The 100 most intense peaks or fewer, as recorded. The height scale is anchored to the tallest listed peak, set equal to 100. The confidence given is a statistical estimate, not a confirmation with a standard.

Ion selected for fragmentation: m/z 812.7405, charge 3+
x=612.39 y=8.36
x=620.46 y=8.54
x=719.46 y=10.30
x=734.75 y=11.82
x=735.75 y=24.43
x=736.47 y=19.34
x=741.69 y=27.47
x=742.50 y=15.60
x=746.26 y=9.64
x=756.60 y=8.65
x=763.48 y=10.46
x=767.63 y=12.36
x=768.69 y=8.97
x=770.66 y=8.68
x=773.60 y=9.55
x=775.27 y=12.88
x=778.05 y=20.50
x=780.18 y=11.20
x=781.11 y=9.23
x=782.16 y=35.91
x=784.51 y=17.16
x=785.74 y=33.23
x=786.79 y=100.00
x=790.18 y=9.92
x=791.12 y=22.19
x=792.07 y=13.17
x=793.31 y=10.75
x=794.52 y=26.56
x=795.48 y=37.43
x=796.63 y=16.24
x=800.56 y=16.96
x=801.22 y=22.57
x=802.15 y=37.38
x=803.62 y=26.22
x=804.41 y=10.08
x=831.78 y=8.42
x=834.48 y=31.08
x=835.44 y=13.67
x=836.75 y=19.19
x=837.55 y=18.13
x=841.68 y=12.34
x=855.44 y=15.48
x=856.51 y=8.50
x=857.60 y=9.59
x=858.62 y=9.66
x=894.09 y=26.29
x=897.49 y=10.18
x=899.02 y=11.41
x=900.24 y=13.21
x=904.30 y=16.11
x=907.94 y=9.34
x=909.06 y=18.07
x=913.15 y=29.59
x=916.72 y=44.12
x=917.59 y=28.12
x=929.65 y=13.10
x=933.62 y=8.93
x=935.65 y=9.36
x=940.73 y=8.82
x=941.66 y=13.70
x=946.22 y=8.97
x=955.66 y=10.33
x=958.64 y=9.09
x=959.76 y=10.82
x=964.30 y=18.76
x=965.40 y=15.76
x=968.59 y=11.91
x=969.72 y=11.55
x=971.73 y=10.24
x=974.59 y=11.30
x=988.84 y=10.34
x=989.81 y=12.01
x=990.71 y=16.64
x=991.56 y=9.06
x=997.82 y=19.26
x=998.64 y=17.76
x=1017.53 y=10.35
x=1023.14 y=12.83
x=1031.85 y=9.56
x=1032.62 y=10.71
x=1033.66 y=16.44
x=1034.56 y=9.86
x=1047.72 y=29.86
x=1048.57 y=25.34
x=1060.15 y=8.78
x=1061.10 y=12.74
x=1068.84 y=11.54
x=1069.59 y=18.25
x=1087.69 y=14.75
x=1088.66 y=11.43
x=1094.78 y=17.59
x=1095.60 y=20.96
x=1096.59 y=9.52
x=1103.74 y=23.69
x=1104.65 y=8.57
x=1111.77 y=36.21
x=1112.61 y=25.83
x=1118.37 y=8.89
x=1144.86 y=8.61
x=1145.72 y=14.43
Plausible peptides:
* DAIAAGIFNDLGSGSNVDVC(cam)VITK	0.99
Precursor error: -0.2 ppm
Intensity explained: 13%
Bond coverage: 8 of 23
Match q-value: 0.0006
Source protein: Proteasome subunit beta (CGI_10011558, K1PVF6)
Taxon: Magallana gigas
Annotated peaks: 620.46 y5, 719.46 y6, 834.48 y7, 933.62 y8, 782.16 y15^2+, 913.15 y17^2+, 1033.66 y20^2+, 612.39 b7, 802.15 b17^2+, 1145.72 b23^2+, 835.44 y7 isotope

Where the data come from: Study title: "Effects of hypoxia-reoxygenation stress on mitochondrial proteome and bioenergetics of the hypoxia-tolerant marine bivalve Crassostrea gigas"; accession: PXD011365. The material is from Magallana gigas. Protease used: trypsin. The fragment scans are low resolution (about ±0.5 m/z).